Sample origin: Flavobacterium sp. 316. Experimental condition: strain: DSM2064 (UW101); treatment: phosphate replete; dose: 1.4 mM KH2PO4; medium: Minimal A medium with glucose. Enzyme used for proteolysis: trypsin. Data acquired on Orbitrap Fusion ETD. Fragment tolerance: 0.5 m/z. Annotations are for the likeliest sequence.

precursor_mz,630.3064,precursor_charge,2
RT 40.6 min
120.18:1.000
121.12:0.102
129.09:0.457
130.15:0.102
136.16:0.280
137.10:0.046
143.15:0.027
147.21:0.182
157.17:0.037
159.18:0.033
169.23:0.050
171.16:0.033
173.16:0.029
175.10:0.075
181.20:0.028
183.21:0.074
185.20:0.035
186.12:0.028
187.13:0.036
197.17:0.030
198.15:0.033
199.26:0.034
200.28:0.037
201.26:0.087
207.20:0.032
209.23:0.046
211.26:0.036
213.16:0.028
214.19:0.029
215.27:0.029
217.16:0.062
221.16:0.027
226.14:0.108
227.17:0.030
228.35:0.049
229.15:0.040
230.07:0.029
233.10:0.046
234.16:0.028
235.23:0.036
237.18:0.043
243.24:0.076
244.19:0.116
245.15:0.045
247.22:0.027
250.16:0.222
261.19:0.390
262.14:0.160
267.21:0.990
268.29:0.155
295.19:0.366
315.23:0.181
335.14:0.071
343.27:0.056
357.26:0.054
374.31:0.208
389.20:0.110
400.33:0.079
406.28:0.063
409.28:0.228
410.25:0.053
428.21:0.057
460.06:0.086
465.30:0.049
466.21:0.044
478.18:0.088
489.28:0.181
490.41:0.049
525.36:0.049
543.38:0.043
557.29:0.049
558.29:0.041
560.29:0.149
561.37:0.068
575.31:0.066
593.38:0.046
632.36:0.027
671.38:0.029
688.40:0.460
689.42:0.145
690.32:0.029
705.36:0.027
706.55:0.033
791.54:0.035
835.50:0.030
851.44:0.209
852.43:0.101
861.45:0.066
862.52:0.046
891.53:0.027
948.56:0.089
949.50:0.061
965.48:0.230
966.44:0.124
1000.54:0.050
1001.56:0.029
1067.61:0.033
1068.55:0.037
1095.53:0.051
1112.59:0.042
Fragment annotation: 147.21 y(1), 261.19 y(2), 374.31 y(3), 489.28 y(4), 560.29 y(5), 688.40 y(7), 851.44 y(8), 965.48 y(9), 1112.59 y(10), 295.19 b(2), 409.28 b(3), 129.09 y(1)-H2O, 244.19 y(2)-NH3, 357.26 y(3)-NH3, 671.38 y(7)-NH3, 948.56 y(9)-NH3, 267.21 a(2), 136.16 immonium Y, 410.25 b(3) isotope, 490.41 y(4) isotope, 561.37 y(5) isotope, 689.42 y(7) isotope, 852.43 y(8) isotope, 949.50 y(9)-NH3 isotope, 966.44 y(9) isotope
Leading candidate: FFNYGAADINK - 99%
PTMs: none
Chemical formula: C59H82N14O17
Mass error: +0.0 ppm
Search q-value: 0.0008
Observed mass: 1258.598 Da